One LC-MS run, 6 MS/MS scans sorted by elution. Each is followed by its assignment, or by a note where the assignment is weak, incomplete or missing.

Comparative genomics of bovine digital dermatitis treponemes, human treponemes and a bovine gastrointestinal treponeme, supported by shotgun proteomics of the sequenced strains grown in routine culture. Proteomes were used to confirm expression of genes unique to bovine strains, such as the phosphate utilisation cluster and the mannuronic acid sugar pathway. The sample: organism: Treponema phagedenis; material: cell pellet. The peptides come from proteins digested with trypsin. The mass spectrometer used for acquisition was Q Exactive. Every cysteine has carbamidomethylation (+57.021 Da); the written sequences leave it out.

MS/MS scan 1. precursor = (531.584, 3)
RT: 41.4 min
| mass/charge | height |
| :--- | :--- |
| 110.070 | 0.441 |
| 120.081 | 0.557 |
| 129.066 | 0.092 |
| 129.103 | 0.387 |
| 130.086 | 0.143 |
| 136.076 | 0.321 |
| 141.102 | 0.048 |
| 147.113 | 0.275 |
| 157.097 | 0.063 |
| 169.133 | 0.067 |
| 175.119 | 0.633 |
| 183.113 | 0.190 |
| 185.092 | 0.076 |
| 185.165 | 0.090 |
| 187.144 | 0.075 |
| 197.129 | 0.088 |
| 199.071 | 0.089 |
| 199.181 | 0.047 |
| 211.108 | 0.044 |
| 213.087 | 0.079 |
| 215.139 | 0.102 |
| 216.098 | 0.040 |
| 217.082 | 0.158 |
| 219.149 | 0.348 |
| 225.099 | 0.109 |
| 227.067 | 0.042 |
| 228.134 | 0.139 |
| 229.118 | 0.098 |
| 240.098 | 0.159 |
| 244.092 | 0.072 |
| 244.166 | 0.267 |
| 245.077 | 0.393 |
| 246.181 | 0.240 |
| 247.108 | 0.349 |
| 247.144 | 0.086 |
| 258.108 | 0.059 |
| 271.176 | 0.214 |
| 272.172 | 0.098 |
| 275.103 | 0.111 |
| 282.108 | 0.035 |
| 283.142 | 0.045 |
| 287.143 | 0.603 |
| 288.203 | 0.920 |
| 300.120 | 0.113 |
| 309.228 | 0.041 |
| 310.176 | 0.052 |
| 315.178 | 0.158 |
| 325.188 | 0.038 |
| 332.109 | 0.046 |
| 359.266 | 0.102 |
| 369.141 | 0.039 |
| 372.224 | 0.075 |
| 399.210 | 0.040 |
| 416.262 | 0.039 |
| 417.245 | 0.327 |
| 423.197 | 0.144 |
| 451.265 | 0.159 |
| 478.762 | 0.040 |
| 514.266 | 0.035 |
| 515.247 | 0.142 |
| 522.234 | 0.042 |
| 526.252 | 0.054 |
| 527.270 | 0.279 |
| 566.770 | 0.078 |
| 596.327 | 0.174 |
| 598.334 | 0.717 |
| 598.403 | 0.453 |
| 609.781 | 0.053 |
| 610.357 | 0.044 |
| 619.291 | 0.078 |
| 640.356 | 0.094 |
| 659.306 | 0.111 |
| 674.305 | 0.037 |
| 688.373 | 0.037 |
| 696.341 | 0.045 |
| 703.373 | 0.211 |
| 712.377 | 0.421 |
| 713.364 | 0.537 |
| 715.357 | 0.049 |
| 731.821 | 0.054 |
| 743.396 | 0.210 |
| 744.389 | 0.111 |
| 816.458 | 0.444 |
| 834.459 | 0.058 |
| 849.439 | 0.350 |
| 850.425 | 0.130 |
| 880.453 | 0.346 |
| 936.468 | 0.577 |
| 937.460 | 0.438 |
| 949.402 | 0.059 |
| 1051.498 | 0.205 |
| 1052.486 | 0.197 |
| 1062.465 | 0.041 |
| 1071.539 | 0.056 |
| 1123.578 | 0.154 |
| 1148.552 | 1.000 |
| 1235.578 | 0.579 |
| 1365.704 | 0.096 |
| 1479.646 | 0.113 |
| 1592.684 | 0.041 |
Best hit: IN[Deamidated]ESPDSHNFYLR
Estimated confidence: 70%
Other possibilities: INESPDSHNFYLR selected as M+1 (prob. 10%)
Deamidation and a 13C precursor both add about 1 Da.
Peak identities for the leading candidate: 110.070 is imm(H); 120.081 is imm(F); 136.076 is imm(Y); 157.097 is int SP-CO; 175.119 is y1; 185.092 is int SP; 199.071 is int ES-H2O; 211.108 is b2-H2O; 213.087 is int PD; 217.082 is int ES; 225.099 is int SH; 227.067 is int N[Deamidated]E-H2O; 229.118 is b2; 245.077 is int N[Deamidated]E; 271.176 is y2-NH3; 282.108 is int SPD-H2O; 288.203 is y2; 300.120 is int SPD; 332.109 is int N[Deamidated]ES; 451.265 is y3; 526.252 is y8++; 598.334 is y4; 609.781 is y10-NH3++; 674.305 is y11-NH3++; 712.377 is y5; 731.821 is y12-NH3++; 849.439 is y6; 936.468 is y7; 1051.498 is y8; 1148.552 is y9; 1235.578 is y10; 1479.646 is y12

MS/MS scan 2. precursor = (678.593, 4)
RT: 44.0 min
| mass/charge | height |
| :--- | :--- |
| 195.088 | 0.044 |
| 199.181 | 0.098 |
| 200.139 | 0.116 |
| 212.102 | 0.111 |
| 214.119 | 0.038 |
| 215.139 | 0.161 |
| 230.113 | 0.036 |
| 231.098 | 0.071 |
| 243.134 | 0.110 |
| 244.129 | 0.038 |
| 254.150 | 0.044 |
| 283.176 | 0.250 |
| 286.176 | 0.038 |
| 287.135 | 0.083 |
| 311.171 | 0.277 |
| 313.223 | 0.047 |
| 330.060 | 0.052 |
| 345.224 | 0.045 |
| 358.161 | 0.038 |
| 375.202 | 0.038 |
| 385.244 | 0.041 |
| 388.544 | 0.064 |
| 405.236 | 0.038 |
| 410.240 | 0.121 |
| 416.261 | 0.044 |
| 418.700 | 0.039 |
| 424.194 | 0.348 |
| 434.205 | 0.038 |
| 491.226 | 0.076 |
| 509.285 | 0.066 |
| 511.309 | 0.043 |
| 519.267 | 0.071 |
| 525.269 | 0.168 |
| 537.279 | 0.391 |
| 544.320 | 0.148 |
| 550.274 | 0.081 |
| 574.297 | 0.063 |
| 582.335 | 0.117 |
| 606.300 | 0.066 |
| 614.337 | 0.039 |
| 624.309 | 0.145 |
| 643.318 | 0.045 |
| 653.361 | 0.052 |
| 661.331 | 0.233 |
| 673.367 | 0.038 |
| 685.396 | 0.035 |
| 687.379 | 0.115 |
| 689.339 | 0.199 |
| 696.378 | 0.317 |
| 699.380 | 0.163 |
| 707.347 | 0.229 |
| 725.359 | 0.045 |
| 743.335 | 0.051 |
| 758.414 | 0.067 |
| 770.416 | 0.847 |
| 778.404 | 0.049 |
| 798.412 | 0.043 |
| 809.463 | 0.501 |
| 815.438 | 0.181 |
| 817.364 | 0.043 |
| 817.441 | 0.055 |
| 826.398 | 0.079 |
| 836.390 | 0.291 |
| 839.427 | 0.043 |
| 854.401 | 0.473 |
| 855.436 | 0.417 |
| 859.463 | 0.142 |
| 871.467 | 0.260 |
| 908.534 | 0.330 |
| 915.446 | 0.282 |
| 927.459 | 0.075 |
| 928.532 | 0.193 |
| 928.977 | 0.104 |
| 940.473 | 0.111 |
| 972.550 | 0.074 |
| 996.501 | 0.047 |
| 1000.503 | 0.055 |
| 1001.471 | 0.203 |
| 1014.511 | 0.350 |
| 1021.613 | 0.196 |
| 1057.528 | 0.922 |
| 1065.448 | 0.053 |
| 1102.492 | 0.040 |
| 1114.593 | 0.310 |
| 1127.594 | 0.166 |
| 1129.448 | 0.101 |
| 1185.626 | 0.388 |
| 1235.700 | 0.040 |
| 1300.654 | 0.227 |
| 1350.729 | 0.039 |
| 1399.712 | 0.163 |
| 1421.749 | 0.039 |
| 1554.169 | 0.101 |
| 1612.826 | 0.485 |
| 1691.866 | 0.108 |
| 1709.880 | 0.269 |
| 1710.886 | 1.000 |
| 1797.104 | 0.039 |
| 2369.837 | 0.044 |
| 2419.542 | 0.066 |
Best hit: HGSAALSTEFPGGVVDKGETPEQAGLR selected as M+1
Estimated confidence: 99%
Peak identities: 195.088 is b2; 212.102 is int PGG; 214.119 is int GGV; 230.113 is int SAA; 231.098 is int TE; 244.129 is int DK; 287.135 is int GSAA; 311.171 is int PGGV; 345.224 is y3; 410.240 is int PGGVV; 416.261 is y4; 418.700 is b9-H2O++; 424.194 is b5; 509.285 is a6; 519.267 is y15+++; 525.269 is int PGGVVD; 537.279 is b6; 544.320 is y5; 606.300 is b7-H2O; 624.309 is b7; 673.367 is y6; 707.347 is b8-H2O; 725.359 is b8; 770.416 is y7; 778.404 is y15++; 798.412 is y16-NH3++; 836.390 is b9-H2O; 839.427 is y25+++; 854.401 is b9; 855.436 is y17++; 871.467 is y8; 928.977 is y18++; 1000.503 is y9; 1001.471 is b10; 1057.528 is y10; 1185.626 is y11; 1300.654 is y12; 1399.712 is y13; 1612.826 is y16; 1691.866 is y17-H2O; 1709.880 is y17; 1710.886 is y17 isotope

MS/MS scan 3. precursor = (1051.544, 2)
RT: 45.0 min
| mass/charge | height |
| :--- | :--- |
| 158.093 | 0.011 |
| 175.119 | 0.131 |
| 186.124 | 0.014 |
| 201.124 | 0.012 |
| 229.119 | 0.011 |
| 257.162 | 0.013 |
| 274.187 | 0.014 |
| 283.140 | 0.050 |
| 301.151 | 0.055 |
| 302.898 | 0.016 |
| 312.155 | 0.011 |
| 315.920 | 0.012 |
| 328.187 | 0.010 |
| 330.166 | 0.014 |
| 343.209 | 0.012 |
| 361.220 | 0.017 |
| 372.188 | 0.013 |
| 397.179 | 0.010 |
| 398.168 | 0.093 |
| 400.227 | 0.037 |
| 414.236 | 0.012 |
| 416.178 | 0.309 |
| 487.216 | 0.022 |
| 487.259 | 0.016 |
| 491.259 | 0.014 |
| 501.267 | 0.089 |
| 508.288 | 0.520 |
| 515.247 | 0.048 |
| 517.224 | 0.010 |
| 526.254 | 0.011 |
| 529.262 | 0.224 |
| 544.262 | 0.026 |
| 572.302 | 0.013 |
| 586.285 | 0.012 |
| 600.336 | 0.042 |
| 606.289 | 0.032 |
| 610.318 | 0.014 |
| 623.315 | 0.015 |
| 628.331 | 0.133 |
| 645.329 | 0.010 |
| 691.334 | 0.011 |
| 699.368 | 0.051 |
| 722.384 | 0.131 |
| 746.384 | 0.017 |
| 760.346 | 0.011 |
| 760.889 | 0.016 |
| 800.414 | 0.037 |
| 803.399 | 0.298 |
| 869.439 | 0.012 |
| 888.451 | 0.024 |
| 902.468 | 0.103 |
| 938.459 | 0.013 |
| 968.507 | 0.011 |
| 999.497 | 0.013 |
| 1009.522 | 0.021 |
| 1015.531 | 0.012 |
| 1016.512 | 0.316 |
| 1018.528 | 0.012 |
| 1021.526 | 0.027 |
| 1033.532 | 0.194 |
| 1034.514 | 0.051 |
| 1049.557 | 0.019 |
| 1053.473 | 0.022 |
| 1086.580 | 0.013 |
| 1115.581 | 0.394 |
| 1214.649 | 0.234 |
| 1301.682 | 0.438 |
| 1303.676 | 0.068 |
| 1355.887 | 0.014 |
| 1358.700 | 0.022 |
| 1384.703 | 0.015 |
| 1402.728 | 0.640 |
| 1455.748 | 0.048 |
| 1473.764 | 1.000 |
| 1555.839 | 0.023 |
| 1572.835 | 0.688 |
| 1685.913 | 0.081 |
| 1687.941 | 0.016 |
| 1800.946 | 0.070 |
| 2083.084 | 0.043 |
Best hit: DGKDIVATSVVNVGTGTSGPAR selected as M+1
Estimated confidence: 90%
Peak identities: 158.093 is y1-NH3; 175.119 is y1; 186.124 is int GK; 201.124 is int DI-CO; 229.119 is int DI; 283.140 is b3-H2O; 301.151 is b3; 328.187 is int DIV; 343.209 is y3; 372.188 is int NVGT; 398.168 is b4-H2O; 400.227 is y4; 414.236 is int GKDI; 416.178 is b4; 487.259 is y5; 501.267 is a5; 529.262 is b5; 600.336 is a6; 610.318 is b6-H2O; 628.331 is b6; 645.329 is y7; 699.368 is b7; 746.384 is y8; 800.414 is b8; 803.399 is y9; 869.439 is b9-H2O; 902.468 is y10; 968.507 is b10-H2O; 1016.512 is y11; 1115.581 is y12; 1214.649 is y13; 1301.682 is y14; 1402.728 is y15; 1455.748 is y16-H2O; 1473.764 is y16; 1572.835 is y17; 1685.913 is y18; 1800.946 is y19

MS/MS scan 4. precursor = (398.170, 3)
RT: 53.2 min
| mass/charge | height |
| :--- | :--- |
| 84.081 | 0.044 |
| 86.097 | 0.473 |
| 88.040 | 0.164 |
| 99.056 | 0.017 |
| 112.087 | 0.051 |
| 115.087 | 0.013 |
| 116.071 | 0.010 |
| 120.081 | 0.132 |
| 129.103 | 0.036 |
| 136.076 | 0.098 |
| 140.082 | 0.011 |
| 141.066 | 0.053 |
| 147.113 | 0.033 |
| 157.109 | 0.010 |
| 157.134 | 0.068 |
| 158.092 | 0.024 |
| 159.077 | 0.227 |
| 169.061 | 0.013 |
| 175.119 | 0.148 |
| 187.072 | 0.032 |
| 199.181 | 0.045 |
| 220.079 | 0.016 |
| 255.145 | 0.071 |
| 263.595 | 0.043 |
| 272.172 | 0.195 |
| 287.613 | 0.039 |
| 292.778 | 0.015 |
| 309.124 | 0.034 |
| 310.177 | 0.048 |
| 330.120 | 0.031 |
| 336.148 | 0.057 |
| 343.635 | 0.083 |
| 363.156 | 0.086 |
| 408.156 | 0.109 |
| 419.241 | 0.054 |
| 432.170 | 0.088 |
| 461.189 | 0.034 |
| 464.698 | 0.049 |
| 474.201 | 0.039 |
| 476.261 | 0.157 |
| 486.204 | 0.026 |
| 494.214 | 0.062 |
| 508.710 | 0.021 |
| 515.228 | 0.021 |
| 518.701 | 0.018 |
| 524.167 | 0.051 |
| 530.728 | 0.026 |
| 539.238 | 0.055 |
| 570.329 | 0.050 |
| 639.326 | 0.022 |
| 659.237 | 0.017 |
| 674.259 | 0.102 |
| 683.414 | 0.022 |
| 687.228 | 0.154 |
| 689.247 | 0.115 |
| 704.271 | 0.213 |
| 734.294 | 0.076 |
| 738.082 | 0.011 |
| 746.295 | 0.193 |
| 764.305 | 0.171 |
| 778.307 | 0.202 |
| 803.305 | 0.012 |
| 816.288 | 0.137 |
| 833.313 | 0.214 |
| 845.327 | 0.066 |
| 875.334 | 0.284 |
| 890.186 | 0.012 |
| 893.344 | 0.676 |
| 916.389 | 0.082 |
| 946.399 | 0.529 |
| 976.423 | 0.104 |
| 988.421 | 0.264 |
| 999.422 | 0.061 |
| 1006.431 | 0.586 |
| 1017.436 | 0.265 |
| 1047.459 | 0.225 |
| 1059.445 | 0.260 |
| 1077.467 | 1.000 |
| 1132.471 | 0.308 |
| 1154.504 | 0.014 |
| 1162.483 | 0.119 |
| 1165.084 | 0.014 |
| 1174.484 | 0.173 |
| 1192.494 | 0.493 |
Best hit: DALESYGFPR plus a calcium ion in place of two protons (+37.947 Da), site not determined
Estimated confidence: 90%
Peak identities: 86.097 is imm(L/I); 88.040 is a1; 112.087 is imm(R-NH3); 120.081 is imm(F); 136.076 is imm(Y); 157.109 is y1-H2O; 158.092 is y1-NH3; 159.077 is a2; 169.061 is b2-H2O; 175.119 is y1; 187.072 is b2; 255.145 is y2-NH3; 272.172 is y2; 336.148 is y8+++; 419.241 is y3; 476.261 is y4; 530.728 is y9-NH3++; 539.238 is y9++; 639.326 is y5; 875.334 is y7-H2O; 893.344 is y7; 988.421 is y8-H2O; 1006.431 is y8; 1077.467 is y9; 1192.494 is prec

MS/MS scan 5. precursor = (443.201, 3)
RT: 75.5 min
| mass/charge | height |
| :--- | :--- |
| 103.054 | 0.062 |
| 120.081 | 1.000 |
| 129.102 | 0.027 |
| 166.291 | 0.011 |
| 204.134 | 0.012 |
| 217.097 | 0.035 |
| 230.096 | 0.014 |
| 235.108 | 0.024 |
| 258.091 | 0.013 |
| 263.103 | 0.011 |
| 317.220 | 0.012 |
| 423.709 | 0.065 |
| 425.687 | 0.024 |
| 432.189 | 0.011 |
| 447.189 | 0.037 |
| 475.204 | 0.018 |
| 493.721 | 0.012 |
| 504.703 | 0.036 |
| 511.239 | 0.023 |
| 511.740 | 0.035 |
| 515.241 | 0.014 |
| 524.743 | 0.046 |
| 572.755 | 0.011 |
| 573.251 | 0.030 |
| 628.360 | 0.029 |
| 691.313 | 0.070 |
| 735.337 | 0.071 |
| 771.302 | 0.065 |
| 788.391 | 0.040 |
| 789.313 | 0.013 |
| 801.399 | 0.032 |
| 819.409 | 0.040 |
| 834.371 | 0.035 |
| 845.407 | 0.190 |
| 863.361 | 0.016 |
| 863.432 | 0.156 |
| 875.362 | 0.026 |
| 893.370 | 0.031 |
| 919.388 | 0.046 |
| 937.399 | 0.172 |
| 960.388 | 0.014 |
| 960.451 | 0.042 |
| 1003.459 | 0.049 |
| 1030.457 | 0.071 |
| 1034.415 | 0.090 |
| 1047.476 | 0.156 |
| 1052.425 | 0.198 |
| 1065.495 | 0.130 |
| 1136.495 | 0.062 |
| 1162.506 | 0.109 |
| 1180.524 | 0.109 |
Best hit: unassigned

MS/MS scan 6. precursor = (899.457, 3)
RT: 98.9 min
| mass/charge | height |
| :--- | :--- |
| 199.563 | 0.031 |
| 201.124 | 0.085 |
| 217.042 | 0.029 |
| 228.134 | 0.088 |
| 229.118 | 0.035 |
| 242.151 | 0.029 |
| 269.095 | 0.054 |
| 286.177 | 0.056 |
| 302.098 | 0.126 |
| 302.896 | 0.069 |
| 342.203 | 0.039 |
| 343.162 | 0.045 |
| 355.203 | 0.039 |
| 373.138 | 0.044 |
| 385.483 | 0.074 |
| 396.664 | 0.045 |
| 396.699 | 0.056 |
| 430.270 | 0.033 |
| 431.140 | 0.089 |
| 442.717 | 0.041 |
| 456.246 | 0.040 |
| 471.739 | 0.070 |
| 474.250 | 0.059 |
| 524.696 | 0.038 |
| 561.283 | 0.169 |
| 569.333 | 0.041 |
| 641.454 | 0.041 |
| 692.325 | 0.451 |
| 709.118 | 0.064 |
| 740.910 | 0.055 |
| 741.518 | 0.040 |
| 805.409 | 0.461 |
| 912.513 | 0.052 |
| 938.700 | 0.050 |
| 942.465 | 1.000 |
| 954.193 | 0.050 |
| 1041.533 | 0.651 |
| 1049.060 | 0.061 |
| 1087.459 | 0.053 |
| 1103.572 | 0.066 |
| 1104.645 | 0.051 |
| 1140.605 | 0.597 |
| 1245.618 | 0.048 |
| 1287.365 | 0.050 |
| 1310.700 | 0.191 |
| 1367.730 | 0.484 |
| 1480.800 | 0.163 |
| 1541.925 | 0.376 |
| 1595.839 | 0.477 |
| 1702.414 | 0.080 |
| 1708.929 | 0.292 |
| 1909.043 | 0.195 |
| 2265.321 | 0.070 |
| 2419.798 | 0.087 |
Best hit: VAN[Deamidated]GEEWSLIDLGGIVVHLMSPMAR selected as M+1
Estimated confidence: 90%
Peak identities: 201.124 is int SL; 228.134 is int LGG; 229.118 is y4-NH3++; 302.098 is int N[Deamidated]GE; 342.203 is int LID; 343.162 is b4; 373.138 is int AN[Deamidated]GE; 431.140 is int N[Deamidated]GEE; 471.739 is y8++; 474.250 is y4; 561.283 is y5; 692.325 is y6; 740.910 is y14++; 805.409 is y7; 942.465 is y8; 1041.533 is y9; 1103.572 is y20-H2O++; 1140.605 is y10; 1310.700 is y12; 1367.730 is y13; 1595.839 is y15; 1708.929 is y16; 1909.043 is y18